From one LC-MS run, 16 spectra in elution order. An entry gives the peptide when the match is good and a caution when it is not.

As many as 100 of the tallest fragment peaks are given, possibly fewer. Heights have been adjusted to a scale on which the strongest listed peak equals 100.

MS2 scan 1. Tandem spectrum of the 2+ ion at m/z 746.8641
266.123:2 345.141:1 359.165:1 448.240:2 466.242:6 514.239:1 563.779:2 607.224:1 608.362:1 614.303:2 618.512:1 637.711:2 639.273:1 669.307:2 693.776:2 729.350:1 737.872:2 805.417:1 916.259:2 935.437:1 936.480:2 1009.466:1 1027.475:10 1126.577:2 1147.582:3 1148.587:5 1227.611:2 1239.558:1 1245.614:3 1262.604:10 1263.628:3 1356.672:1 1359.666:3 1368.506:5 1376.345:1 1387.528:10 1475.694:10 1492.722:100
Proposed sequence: HQTVPQNTGGKNPD
Posterior probability: 0.75
Competing matches: other, 0.25
Identified fragments: b2 at 266.123 | y3 at 345.141 | b4 at 466.242 | y10(2+) at 514.239 | y11(2+) at 563.779 | y12(2+) at 614.303 | y10-18 at 1009.466 | y10 at 1027.475 | b11 at 1148.587 | y12 at 1227.611 | b12-17 at 1245.614 | b12 at 1262.604 | b13 at 1359.666 | parent at 1492.722

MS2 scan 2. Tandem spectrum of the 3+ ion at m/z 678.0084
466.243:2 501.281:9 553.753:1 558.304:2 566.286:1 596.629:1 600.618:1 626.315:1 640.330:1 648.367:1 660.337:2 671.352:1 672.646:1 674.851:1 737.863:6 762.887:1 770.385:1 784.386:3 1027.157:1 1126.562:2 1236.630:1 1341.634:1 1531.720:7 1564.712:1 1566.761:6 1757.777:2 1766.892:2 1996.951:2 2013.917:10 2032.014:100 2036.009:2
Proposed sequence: HQTVPQNTGGKNPD[+57.0215]PWAK
Posterior probability: 0.25
Competing matches: HQTVPQNTGGK[+57.0215]NPDPWAK, 0.05; other, 0.70
The peaks do not settle the modification site.
Identified fragments (best match): b4 at 466.243 | y4 at 501.281 | b11-17(2+) at 566.286 | y6 at 770.385 | y10 at 1126.562 | y12 at 1341.634 | b14 at 1531.720 | y14 at 1566.761 | y16 at 1766.892

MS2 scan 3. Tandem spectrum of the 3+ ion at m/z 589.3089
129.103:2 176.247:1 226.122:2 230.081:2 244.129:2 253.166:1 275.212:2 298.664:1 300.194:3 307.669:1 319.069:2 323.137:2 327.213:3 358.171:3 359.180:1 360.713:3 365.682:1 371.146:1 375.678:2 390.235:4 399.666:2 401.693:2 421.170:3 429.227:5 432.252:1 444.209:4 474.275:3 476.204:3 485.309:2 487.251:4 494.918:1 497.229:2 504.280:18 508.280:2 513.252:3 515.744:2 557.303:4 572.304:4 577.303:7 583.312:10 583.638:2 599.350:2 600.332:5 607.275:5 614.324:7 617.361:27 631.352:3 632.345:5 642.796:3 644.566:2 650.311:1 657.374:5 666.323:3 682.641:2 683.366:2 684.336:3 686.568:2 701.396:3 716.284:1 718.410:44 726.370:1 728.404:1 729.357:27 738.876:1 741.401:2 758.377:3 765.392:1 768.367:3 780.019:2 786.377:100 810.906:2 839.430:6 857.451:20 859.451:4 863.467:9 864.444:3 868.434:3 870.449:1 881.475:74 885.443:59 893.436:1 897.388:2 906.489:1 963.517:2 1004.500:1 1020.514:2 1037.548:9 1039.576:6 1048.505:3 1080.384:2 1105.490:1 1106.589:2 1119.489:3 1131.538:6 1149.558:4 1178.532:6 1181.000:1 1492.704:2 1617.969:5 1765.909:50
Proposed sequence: [+57.0215]-LRTEGDGVYTLNDKK
Posterior probability: 0.70
Competing matches: other, 0.30
Identified fragments: y1-18 at 129.103 | y4-17(2+) at 244.129 | y2 at 275.212 | b5-18(2+) at 298.664 | b5(2+) at 307.669 | b2 at 327.213 | int NDK at 358.171 | y3 at 390.235 | int TLND at 444.209 | y4-17 at 487.251 | y4 at 504.280 | b9-18(2+) at 515.744 | b4 at 557.303 | parent-18(3+) at 583.312 | parent-17(3+) at 583.638 | y5-18 at 599.350 | y5-17 at 600.332 | b5 at 614.324 | y5 at 617.361 | y6-17 at 701.396 | y6 at 718.410 | b6 at 729.357 | a7 at 758.377 | b7-18 at 768.367 | b7 at 786.377 | a8 at 857.451 | y7-18 at 863.467 | y7-17 at 864.444 | y7 at 881.475 | b8 at 885.443 | y8-17 at 963.517 | a9 at 1020.514 | y9 at 1037.548 | b9 at 1048.505 | b10-18 at 1131.538 | b10 at 1149.558 | parent at 1765.909

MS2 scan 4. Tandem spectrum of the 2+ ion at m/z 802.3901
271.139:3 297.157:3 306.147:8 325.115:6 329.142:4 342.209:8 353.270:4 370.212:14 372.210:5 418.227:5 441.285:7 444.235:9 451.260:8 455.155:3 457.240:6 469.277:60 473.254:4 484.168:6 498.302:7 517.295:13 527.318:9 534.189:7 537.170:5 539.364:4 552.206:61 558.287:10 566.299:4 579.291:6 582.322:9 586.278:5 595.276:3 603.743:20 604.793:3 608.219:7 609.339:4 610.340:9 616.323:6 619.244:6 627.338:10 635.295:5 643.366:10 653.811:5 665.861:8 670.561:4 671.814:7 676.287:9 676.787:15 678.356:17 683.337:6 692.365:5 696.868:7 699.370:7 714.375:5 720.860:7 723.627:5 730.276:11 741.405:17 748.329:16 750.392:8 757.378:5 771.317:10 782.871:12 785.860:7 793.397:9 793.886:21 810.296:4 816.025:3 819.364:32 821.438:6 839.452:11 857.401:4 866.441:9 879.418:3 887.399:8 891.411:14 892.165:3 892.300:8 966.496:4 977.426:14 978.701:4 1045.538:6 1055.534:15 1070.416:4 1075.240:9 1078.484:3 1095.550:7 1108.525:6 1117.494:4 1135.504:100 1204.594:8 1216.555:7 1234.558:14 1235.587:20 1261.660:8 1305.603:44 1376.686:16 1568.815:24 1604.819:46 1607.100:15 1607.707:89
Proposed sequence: VQAAVGTSAAPVPSDN[-17.0265]H
Posterior probability: 0.70
Competing matches: other, 0.30
Identified fragments: int QAA at 271.139 | b4 at 370.212 | a5 at 441.285 | b5-18 at 451.260 | y4 at 455.155 | b5 at 469.277 | y5-18 at 534.189 | y5 at 552.206 | b7-18 at 609.339 | b7 at 627.338 | b8 at 714.375 | y7 at 748.329 | parent-18(2+) at 793.397 | parent-17(2+) at 793.886 | y8 at 819.364 | y10 at 977.426 | y11 at 1078.484 | y12-18 at 1117.494 | y12 at 1135.504 | y13-18 at 1216.555 | y13 at 1234.558 | y14 at 1305.603

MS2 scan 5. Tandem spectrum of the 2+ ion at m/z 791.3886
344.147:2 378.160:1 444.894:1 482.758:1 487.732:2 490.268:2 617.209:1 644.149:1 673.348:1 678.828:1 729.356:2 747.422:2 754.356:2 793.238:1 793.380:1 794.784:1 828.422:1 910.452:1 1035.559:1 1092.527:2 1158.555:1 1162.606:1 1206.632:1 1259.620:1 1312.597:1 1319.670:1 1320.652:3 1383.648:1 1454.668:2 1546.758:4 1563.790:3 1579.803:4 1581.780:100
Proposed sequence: LRTEGDGVYTLN[+0.9840]DK
Posterior probability: 0.65
Competing matches: other, 0.35
Identified fragments: b9-17(2+) at 487.732 | b7 at 729.356 | y6 at 754.356 | b8 at 828.422 | y8 at 910.452 | b10 at 1092.527 | y12 at 1312.597 | b12 at 1320.652 | parent at 1581.780

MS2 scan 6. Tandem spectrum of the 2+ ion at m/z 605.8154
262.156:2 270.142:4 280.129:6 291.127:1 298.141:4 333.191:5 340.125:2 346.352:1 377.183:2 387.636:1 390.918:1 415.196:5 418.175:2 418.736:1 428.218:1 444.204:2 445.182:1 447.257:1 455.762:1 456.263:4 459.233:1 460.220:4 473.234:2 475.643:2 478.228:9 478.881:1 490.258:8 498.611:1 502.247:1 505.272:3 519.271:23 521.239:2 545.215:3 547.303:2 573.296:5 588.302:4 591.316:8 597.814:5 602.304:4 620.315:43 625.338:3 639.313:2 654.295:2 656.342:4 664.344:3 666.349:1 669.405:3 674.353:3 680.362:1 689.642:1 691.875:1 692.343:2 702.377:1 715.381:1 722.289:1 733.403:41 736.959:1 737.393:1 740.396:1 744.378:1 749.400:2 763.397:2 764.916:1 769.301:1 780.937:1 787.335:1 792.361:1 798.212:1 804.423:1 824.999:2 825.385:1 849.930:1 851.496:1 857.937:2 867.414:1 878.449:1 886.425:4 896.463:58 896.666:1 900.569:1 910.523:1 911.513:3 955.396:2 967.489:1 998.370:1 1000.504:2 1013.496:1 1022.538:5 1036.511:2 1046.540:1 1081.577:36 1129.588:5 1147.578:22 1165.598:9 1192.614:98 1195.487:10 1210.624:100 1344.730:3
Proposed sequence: EK[+57.0215]YLTWASR
Posterior probability: 0.60
Competing matches: E[+57.0215]KYLTWASR, 0.10; other, 0.30
The peaks do not settle the modification site.
Identified fragments (best match): y2 at 262.156 | b2-17 at 298.141 | y3 at 333.191 | b3-18 at 460.220 | b3 at 478.228 | y4-17 at 502.247 | y4 at 519.271 | b4-18 at 573.296 | b4 at 591.316 | y5-18 at 602.304 | y5 at 620.315 | b5-18 at 674.353 | y6-18 at 715.381 | y6 at 733.403 | b6 at 878.449 | y7 at 896.463 | b8 at 1036.511 | y8 at 1081.577 | parent at 1210.624

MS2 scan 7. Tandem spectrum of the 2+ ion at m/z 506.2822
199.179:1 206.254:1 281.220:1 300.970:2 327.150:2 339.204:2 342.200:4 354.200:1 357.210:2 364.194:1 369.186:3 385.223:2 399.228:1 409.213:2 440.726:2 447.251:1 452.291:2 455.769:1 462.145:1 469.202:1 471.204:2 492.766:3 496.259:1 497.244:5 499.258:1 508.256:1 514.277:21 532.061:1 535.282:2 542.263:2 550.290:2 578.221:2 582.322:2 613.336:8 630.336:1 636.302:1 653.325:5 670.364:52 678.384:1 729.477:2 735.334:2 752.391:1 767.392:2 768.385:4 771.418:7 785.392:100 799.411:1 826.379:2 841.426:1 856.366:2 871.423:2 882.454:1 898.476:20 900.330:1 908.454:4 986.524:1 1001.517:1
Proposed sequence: LLDGVQNPR
Posterior probability: 0.99
Protein: Complement C3 (C3, P01024)
Peptide ends: one end was not made by the enzyme
Identified fragments: a2 at 199.179 | b3 at 342.200 | y3-17 at 369.186 | b4 at 399.228 | y4-17 at 497.244 | y4 at 514.277 | y5 at 613.336 | y6-17 at 653.325 | y6 at 670.364 | y7-18 at 767.392 | y7 at 785.392 | y8 at 898.476

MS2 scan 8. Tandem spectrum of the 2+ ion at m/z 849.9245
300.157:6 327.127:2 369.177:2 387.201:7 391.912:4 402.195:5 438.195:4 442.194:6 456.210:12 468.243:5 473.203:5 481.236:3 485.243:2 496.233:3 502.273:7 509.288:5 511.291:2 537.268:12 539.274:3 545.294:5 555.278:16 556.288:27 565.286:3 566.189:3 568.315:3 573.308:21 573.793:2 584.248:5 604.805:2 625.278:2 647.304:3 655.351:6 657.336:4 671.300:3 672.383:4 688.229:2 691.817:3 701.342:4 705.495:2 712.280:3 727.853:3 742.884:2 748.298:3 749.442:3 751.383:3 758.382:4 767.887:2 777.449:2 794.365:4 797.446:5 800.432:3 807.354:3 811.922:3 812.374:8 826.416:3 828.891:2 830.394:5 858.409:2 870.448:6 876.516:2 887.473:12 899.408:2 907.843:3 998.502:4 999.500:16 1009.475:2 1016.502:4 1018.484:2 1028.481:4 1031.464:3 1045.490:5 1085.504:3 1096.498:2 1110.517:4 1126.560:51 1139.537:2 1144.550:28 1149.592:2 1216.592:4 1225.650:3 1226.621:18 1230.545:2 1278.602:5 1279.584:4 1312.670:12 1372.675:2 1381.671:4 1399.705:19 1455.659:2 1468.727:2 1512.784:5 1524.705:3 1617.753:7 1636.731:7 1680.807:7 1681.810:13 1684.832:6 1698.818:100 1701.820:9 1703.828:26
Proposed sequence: DALSSVQE[-18.0106]SQVAQQAR
Posterior probability: 0.50
Competing matches: DALSS[-18.0106]VQESQVAQQAR, 0.35; other, 0.15
The peaks do not settle the modification site.
Protein: Apolipoprotein C-III (APOC3, P02656)
Identified fragments (best match): b3 at 300.157 | b4-18 at 369.177 | b5-18 at 456.210 | y4-17 at 485.243 | y4 at 502.273 | b6-18 at 555.278 | y5-17 at 556.288 | y5 at 573.308 | y11-17(2+) at 604.805 | y6-17 at 655.351 | y6 at 672.383 | b7 at 701.342 | b8-18 at 794.365 | y7 at 800.432 | b8 at 812.374 | y8-17 at 870.448 | y8 at 887.473 | b9 at 899.408 | y9 at 998.502 | b10-18 at 1009.475 | y10 at 1126.560 | y11 at 1225.650 | y12 at 1312.670 | y13-18 at 1381.671 | y13 at 1399.705 | y14 at 1512.784 | b15 at 1524.705

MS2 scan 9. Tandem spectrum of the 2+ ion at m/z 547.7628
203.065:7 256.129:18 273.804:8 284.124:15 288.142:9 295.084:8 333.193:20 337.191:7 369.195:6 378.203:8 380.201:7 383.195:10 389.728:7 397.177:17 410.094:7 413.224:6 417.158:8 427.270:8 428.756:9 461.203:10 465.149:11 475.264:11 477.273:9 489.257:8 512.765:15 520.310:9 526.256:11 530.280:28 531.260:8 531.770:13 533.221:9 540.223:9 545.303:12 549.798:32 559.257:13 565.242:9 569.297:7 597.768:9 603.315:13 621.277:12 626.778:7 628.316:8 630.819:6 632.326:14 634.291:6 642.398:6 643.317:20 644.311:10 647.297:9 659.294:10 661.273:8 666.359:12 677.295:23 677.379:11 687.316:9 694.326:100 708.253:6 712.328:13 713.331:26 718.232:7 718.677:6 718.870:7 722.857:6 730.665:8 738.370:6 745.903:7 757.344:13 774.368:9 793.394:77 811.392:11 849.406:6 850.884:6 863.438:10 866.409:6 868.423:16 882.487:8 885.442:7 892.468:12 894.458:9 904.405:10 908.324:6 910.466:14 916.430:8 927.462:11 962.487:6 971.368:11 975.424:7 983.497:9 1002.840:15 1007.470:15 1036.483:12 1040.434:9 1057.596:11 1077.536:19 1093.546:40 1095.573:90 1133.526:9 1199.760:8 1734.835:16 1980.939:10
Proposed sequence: no confident match

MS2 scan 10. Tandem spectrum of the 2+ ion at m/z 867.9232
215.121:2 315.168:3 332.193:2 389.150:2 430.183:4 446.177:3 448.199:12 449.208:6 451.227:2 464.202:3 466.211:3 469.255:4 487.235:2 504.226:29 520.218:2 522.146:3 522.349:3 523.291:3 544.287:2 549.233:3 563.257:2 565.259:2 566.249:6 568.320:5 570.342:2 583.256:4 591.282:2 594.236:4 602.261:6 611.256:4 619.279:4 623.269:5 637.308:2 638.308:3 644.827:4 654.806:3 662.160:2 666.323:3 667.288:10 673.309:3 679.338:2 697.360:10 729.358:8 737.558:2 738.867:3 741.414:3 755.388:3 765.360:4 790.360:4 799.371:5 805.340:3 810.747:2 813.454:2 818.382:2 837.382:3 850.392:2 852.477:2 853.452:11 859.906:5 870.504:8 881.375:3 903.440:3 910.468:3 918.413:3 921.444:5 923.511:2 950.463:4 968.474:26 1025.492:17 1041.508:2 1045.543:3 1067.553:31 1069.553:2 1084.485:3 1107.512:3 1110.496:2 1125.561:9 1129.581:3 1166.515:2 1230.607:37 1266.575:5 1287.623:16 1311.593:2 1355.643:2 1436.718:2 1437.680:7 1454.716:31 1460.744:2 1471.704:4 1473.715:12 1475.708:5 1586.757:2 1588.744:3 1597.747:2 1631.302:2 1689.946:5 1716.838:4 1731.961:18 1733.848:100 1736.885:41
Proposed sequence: no confident match

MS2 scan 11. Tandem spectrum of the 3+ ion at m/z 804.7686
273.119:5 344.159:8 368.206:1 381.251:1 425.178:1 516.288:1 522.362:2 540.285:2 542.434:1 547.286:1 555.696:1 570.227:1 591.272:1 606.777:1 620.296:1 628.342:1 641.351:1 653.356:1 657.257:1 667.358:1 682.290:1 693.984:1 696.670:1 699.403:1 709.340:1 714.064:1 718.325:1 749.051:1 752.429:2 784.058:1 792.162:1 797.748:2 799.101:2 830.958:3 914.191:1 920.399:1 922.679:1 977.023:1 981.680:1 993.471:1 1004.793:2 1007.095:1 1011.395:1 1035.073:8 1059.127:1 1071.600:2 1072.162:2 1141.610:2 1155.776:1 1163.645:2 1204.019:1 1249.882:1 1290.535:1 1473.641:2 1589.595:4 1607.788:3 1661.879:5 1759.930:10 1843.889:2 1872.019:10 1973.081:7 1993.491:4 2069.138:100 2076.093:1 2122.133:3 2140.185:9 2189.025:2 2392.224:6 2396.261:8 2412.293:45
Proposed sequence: unidentified

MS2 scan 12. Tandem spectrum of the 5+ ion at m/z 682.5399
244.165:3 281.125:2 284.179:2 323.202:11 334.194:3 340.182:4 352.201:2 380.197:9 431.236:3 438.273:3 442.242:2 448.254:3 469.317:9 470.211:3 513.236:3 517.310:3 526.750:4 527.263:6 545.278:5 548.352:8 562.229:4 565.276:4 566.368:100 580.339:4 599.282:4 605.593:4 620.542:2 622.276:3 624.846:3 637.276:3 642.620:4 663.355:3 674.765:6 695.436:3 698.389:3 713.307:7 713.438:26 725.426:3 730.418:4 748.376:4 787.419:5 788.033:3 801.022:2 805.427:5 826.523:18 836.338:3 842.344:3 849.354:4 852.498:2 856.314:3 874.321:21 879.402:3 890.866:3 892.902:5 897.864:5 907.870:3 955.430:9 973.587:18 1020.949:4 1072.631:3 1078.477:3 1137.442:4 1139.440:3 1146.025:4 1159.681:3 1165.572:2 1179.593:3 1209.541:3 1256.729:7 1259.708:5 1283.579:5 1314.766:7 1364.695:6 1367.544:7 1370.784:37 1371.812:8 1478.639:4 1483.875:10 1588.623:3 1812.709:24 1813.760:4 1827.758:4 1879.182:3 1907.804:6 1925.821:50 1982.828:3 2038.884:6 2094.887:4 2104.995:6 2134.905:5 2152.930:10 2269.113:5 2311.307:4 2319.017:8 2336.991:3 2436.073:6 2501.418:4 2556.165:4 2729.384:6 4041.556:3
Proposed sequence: VESKYGPPC[+57.0215]PSC[+57.0215]PAPEFLGGPSVFLFPPKPK + a sodium ion in place of a proton (+21.982 Da) (site open)
Posterior probability: 0.40
Competing matches: other, 0.60
Identified fragments: y2 at 244.165 | y4 at 469.317 | y5 at 566.368 | y10(2+) at 580.339 | y6 at 713.438 | y7 at 826.523 | y8 at 973.587 | y10 at 1159.681 | b23-18(2+) at 1209.541 | y11 at 1256.729 | b24-17(2+) at 1283.579 | b12-17 at 1367.544 | y13 at 1370.784 | y14 at 1483.875 | b17-18 at 1907.804 | b17 at 1925.821 | b18 at 2038.884 | b20-18 at 2134.905 | b20 at 2152.930 | b22-18 at 2319.017 | b22 at 2336.991 | b23 at 2436.073

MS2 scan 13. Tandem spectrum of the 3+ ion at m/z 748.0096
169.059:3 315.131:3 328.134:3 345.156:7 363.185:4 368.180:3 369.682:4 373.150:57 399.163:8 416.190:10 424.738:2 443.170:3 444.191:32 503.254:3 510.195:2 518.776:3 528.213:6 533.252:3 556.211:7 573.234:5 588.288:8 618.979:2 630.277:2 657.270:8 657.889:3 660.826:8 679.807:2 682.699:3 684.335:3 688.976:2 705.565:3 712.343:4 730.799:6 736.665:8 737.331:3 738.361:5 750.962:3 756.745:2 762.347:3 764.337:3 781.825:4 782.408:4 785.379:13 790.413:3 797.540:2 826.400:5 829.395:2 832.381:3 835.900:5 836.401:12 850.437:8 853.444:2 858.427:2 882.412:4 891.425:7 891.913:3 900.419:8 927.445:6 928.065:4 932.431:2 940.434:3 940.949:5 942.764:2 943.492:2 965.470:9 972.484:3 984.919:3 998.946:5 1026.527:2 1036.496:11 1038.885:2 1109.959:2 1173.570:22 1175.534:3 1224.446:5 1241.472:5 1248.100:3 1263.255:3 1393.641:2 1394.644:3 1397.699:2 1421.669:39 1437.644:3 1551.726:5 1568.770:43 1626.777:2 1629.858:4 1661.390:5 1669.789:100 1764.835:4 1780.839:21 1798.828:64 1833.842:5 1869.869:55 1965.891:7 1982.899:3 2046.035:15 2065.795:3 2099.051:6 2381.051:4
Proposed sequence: [-18.0106]-EFNAETFTFHADIC[+57.0215]TLSEK
Posterior probability: 0.70
Competing matches: other, 0.30
Identified fragments: int NAE at 315.131 | a3 at 345.156 | y3 at 363.185 | b3 at 373.150 | b4 at 444.191 | int FTFH at 533.252 | b5-17 at 556.211 | b5 at 573.234 | b11-18(2+) at 630.277 | y11(2+) at 660.826 | y14-18(2+) at 826.400 | y7 at 850.437 | b16(2+) at 940.434 | y8 at 965.470 | y9 at 1036.496 | y10 at 1173.570 | y12 at 1421.669 | y13-17 at 1551.726 | y13 at 1568.770 | y14 at 1669.789 | y15-18 at 1780.839 | y15 at 1798.828 | y16 at 1869.869 | y17-18 at 1965.891

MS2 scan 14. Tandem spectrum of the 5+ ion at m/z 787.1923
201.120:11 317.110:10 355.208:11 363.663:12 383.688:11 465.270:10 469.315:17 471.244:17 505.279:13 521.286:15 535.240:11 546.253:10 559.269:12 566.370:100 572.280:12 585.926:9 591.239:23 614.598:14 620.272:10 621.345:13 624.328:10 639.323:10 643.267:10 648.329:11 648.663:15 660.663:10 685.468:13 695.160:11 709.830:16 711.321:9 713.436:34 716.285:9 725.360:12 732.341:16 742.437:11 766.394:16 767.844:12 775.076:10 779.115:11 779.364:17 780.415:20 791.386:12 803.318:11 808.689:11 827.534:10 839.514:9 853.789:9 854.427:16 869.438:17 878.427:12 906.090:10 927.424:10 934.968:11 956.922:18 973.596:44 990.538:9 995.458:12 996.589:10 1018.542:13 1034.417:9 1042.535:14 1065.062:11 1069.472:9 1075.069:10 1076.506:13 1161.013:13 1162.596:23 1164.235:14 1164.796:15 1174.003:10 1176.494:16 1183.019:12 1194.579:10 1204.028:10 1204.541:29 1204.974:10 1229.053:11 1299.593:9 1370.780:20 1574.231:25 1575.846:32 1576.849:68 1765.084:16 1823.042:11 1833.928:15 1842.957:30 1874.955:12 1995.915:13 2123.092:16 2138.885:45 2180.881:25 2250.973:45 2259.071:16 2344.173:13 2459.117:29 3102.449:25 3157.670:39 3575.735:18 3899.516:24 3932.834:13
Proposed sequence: C[+57.0215]PEPKSC[+57.0215]DTPPPC[+57.0215]PRC[+57.0215]PAPELLGGPSVFLFPPKPK isolated at M+2
Posterior probability: 0.60
Competing matches: other, 0.40
Identified fragments: y4 at 469.315 | y5 at 566.370 | y6 at 713.436 | y14(2+) at 742.437 | b14-18(2+) at 803.318 | y8 at 973.596 | y13 at 1370.780 | y17 at 1823.042

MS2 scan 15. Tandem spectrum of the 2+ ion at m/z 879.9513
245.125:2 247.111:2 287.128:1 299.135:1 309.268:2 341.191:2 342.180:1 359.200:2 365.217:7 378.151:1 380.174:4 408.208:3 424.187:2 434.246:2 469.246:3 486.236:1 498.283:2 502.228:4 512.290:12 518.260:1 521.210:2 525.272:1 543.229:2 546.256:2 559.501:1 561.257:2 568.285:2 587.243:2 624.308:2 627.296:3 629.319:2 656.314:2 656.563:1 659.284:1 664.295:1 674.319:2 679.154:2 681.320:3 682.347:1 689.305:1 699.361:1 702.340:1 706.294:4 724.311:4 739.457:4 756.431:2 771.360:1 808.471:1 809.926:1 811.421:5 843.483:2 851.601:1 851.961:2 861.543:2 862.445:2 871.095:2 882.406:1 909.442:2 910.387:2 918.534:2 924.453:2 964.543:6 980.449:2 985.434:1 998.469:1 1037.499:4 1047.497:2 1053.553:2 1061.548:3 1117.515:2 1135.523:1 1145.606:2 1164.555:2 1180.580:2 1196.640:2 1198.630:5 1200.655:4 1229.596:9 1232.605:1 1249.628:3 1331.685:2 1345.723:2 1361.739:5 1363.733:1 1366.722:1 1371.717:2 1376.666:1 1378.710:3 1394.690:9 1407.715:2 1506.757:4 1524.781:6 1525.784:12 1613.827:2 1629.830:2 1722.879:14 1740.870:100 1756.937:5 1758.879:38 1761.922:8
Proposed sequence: unknown

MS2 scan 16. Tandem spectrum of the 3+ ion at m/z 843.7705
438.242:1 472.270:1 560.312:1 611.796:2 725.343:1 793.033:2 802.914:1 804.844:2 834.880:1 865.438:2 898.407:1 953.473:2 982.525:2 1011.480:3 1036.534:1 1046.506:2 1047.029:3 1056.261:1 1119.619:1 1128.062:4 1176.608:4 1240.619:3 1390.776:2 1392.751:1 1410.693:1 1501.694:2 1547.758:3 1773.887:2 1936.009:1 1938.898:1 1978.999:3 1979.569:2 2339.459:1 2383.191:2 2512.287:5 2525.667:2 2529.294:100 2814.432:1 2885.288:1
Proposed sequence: [+57.0215]-YRTDTGFLQTLGHNLFGIYQK
Posterior probability: 0.55
Competing matches: YRTD[+57.0215]TGFLQTLGHNLFGIYQK, 0.10; other, 0.35
The peaks do not settle the modification site.
Identified fragments (best match): y3 at 438.242 | y9(2+) at 560.312 | b10-18(2+) at 611.796 | b7 at 898.407 | y8 at 982.525 | b8 at 1011.480 | b19(2+) at 1128.062 | y10 at 1176.608 | b10 at 1240.619 | b12 at 1410.693 | b13 at 1547.758 | b17 at 1978.999 | b20 at 2383.191 | parent at 2529.294

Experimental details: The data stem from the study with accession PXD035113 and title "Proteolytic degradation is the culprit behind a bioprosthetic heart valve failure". This sample is of Homo sapiens origin. Protease used: trypsin. Spectra were acquired on maXis.